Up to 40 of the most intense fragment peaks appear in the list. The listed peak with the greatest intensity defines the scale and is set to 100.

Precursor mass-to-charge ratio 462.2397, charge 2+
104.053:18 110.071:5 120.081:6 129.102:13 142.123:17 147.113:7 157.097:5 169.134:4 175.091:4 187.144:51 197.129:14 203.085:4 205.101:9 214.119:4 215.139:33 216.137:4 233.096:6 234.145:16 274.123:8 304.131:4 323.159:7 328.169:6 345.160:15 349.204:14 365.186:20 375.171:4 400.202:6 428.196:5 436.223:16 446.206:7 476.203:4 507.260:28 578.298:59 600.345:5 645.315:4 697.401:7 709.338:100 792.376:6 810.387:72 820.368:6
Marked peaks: imm. M 104.053, y1-H2O 129.102, y1 147.113, int. MA-CO 175.091, a2 187.144, b2-H2O 197.129, int. MA 203.085, int. TM-CO 205.101, int. AAA 214.119, b2 215.139, y2-H2O 216.137, int. TM 233.096, y2 234.145, int. MAA 274.123, int. TMA 304.131, b3-H2O 328.169, int. MAAA 345.160, y3 365.186, int. TMAA 375.171, y4 436.223, y5 507.260, y6 578.298, y7 709.338, y8-H2O 792.376, y8 810.387
Rank 1: ITMAAAMSK
Match confidence: very strong, 99%
Modified residues: none
Monoisotopic mass: 922.4616 Da
Mass error: +3.5 ppm
Explained intensity: 84%
Cleavages seen: 8 of 8
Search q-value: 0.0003
Organism: Methanococcus maripaludis
Precursor neutral mass: 922.465 Da
Order taken from the database: none

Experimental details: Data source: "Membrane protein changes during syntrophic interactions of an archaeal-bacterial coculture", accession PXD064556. The study's record names Nitratidesulfovibrio vulgaris str. Hildenborough and Methanococcus maripaludis S2. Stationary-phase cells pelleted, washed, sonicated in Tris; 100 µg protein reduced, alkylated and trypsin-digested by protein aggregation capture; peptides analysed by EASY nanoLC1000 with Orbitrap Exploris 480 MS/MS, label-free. Sample details: treatment: monoculture; material: whole cells; medium: CCMA medium, anaerobic, 37 °C; time: stationary phase. Proteins were cut into peptides with trypsin. The spectra come from Orbitrap Exploris 480, and fragmentation was by HCD.